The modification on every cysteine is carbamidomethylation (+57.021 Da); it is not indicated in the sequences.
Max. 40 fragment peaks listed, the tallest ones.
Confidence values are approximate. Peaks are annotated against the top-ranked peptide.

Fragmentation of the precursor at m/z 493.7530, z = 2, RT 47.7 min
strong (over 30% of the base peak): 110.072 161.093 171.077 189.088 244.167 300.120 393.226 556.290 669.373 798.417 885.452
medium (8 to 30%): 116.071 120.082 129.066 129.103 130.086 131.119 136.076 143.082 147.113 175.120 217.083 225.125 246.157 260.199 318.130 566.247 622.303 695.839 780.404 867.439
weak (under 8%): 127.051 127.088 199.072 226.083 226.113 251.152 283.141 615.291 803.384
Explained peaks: y1 = 175.120, y2 = 246.157, y3 = 393.226, y4 = 556.290, y5 = 669.373, y6 = 798.417, y7 = 885.452, b2 = 189.088, b3 = 318.130, y6-H2O = 780.404, y7-H2O = 867.439, b2-H2O = 171.077, b3-H2O = 300.120, a2 = 161.093, internal SE-H2O = 199.072, internal SE = 217.083, imm. F = 120.082, imm. Y = 136.076
Top candidate: TSELYFAR
Match probability: 0.99
Mods: none
Theoretical neutral mass: 985.4869 Da
Precursor mass error: +4.6 ppm
Bonds covered: 7 of 7
Protein match: Titin (TTN, A0ABM5EUM0)
Organism: Pogona vitticeps

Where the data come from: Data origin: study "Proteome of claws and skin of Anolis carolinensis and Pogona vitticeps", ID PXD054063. The study covers Anolis carolinensis and Pogona vitticeps. Recorded for this sample: material: back skin. Proteolysis was carried out with trypsin. The instrument in this experiment was Orbitrap Exploris 480; ions were fragmented by HCD.